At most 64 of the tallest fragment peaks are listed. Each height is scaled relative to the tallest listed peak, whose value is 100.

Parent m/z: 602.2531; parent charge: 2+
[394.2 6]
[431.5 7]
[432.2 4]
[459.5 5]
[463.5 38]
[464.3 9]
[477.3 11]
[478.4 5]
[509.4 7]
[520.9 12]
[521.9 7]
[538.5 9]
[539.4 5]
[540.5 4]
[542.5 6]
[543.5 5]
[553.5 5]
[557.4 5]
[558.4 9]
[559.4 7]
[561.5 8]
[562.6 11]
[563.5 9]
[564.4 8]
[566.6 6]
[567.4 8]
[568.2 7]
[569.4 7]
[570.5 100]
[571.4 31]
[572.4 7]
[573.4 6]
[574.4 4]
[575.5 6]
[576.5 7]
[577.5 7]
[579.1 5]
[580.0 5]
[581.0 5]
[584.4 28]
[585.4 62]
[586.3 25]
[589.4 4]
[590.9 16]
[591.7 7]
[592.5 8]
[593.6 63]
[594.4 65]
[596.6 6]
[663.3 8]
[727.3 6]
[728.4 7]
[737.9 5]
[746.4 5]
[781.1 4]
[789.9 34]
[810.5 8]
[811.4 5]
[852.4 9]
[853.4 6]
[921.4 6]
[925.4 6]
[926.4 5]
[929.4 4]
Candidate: YDDM(+15.99)ADAMKK (99%)
Error: -2.6 ppm
Intensity explained: 20%
Backbone bonds with an ion: 6 of 9
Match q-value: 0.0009
Observed mass: 1202.492 Da
Residues whose order the peaks leave open: A5-D6, A7-M8
Fragment assignments: 593.6: parent-H2O++ | 463.5: y8++ | 520.9: y9++ | 477.3: y4 | 663.3: y6 | 810.5: y7 | 727.3: b6 | 394.2: b3 | 925.4: y8 | 811.4: y7 M+1 | 929.4: b8

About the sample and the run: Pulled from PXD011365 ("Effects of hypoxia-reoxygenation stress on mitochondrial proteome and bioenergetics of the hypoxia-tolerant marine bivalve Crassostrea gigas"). The origin of the sample is Magallana gigas. Sample details: material: gill mitochondria; extract: phosphoprotein-enriched mitochondrial proteins. Protein cleavage by trypsin. Fragment m/z values are accurate only to about 0.5.